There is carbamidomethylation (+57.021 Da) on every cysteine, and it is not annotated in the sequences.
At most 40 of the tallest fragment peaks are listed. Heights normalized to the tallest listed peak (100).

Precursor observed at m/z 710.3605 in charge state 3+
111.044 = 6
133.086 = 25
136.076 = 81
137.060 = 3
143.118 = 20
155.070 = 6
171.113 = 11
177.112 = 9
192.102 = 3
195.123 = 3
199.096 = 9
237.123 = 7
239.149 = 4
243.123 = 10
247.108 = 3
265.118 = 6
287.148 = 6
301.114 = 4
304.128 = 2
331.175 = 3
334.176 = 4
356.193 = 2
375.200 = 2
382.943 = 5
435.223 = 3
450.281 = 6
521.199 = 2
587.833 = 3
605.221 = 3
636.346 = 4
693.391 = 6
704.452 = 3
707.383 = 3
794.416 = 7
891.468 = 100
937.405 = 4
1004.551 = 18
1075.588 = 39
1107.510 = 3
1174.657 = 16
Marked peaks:
ion	m/z
immonium Y	136.076
a2	143.118
b2	171.113
internal YT-CO	237.123
internal YT-H2O	247.108
internal YT	265.118
internal DNA	301.114
b3	334.176
internal NAVA	356.193
b4	435.223
y3	450.281
y11++	587.833
y5	636.346
y6	707.383
y7	794.416
y8	891.468
b9-H2O	937.405
y9	1004.551
y10	1075.588
b11-H2O	1107.510
y11	1174.657
Match: GLYTGYDNAVALPSAADKFR [near certain]
PTMs: none; Calculated monoisotopic mass: 2128.0589 Da; Mass error: +0.4 ppm; Intensity explained: 76%; Cleavages seen: 11 of 19; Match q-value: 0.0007; Stretches of unproven order: G1-L2, G5-A9, A16-D17, K18-R20

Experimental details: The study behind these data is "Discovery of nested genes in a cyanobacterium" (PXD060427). Sample origin: Synechocystis sp. PCC 6803. The proteins were cleaved with trypsin. What were the spectra measured on? Q Exactive HF. Multiply charged fragments may be listed at their singly charged m/z, since the data were charge-deconvoluted.